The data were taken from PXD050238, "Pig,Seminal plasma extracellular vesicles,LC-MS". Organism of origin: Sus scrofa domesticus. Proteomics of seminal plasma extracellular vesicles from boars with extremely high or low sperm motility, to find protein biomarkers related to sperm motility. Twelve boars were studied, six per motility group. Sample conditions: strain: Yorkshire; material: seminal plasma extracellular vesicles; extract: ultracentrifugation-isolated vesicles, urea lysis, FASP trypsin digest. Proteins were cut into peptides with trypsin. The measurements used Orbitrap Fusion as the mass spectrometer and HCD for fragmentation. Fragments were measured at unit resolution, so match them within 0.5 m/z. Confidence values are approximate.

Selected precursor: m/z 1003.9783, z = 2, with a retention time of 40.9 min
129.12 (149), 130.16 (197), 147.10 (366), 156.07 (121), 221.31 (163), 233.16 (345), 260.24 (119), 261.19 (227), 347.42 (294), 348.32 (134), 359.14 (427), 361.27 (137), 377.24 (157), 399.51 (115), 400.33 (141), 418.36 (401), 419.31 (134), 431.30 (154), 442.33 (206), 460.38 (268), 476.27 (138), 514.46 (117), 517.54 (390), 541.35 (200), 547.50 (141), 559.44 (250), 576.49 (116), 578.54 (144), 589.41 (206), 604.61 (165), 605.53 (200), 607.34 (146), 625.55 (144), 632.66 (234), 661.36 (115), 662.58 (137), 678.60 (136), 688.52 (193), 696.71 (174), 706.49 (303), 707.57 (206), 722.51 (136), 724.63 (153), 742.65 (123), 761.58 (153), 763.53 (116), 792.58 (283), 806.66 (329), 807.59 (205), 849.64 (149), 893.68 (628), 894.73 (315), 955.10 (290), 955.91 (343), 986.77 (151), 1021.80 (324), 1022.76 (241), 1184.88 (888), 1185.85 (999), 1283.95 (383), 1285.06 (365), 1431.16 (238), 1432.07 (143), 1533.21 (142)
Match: VC[+57.0215]GGTTFVYQ[+0.9840]SSSN[+0.9840]VATVK
Confidence in the match: 0.50
Runners-up: nothing close
Ions assigned: 147.10 y(1); 260.24 b(2); 347.42 y(3); 418.36 y(4); 419.31 y(4) iso1; 517.54 y(5); 576.49 b(6); 632.66 y(6); 806.66 y(8); 807.59 y(8) iso1; 893.68 y(9); 894.73 y(9) iso1; 1185.85 y(11)